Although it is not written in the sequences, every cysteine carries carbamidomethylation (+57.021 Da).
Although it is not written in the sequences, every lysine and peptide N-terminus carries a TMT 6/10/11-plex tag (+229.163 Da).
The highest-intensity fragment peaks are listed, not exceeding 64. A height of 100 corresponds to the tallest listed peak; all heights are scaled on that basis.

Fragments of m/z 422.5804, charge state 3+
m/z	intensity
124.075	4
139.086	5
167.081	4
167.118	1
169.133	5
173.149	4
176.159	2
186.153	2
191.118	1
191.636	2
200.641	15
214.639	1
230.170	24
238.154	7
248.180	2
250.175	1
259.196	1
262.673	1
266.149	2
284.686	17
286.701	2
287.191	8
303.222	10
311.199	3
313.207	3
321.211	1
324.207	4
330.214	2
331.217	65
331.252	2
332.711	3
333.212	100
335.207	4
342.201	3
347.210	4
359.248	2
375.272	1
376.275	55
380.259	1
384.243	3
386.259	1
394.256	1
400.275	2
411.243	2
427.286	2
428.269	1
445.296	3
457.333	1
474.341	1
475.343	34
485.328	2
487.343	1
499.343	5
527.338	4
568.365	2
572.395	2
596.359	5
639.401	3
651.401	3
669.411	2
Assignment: TPVS(ph)PVK [99%]
PTMs: phosphorylation on S4
Theoretical neutral mass: 1264.7198 Da
Precursor mass error: -0.3 ppm
Intensity explained: 47%
Assigned peaks:
m/z 331.22: b1
m/z 376.28: y1
m/z 475.34: y2
m/z 230.17: intact tag
m/z 303.22: a1
m/z 499.34: a3
m/z 596.36: b4-H3PO4
m/z 527.34: b3
m/z 572.40: y3
m/z 400.28: a2
m/z 286.70: y3^2
m/z 359.25: y1-NH3
m/z 428.27: b2
m/z 321.21: y4-H3PO4^2
m/z 457.33: y2-H2O

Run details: Species: Homo sapiens. Protease: trypsin. The mass spectrometer was Q Exactive.